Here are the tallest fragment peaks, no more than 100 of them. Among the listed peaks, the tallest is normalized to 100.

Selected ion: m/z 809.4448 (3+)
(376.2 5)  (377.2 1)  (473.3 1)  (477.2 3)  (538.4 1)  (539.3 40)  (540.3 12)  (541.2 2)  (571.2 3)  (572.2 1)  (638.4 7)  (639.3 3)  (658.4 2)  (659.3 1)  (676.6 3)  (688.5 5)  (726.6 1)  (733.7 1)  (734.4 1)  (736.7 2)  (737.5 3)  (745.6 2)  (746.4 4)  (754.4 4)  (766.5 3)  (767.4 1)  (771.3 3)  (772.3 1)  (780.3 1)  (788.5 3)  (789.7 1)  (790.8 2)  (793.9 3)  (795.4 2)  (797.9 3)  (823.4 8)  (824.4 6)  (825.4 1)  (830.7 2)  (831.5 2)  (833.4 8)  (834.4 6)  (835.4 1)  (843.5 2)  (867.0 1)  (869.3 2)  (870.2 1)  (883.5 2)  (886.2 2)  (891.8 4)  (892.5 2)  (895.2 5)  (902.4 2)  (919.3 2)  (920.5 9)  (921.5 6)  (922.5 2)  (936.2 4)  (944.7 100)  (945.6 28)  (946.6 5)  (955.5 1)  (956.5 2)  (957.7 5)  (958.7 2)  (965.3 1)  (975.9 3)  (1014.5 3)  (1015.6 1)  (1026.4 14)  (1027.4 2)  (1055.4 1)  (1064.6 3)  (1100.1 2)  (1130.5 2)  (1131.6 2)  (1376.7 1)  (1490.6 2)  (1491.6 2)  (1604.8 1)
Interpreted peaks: 376.2 y1 +K(+229.16); 539.3 y2 +Y; 638.4 y3 +V; 766.5 y4 +Q; 823.4 y5 +G; 754.4 y11^2; 797.9 y12^2 +S; 833.4 b5; 920.5 b6 +S; 1130.5 b8 +PL; 688.5 b10^2 +NM; 944.7 b15^2; 1026.4 b16^2 +Y; 788.5 y12-18^2; 892.5 a6; 377.2 y1 M+1; 540.3 y2 M+1; 639.3 y3 M+1; 767.4 y4 M+1; 921.5 b6 M+1
Match: (+229.16)-LEFDVSPLNMDIGQVYK(+229.16)
Confidence: very high
Mods: a TMT 6/10/11-plex tag on the N-terminus and a TMT 6/10/11-plex tag on K17
Formula: C105[13C]8H178N22[15N]2O32S
Calculated mass: 2425.2969 Da
Precursor error: +6.5 ppm
Explained intensity: 60%
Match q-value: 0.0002
Protein: L-aminoadipate-semialdehyde dehydrogenase-phosphopantetheinyl transferase (Aasdhppt, Q9CQF6)
Location: 198-214
Protein's organism: Mus musculus
Order taken from the database: L1-V5, P7-L8, N9-M10, D11-I12

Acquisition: The origin of the sample is Mus musculus. Proteolytic enzyme: trypsin. Measured on LTQ Orbitrap Velos (CID). Expect fragment mass errors of up to 0.5 m/z.